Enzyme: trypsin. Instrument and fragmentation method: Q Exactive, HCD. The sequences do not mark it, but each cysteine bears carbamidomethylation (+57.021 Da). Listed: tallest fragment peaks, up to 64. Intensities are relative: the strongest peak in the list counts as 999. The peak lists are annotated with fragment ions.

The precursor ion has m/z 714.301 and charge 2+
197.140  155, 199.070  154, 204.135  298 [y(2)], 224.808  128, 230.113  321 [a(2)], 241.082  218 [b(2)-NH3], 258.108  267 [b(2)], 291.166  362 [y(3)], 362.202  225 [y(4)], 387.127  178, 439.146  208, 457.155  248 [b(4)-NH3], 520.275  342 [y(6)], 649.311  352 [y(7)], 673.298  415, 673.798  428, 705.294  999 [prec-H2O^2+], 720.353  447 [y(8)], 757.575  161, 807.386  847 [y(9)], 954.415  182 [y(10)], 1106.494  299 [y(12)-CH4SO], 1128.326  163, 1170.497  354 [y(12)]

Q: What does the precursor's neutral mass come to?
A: A neutral mass of 1426.587 Da follows from (m/z − 1.00728) × 2.

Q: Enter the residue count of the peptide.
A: 14 amino acid residues.

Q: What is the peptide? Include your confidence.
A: QESEM(ox)SAEGTASGK (99%)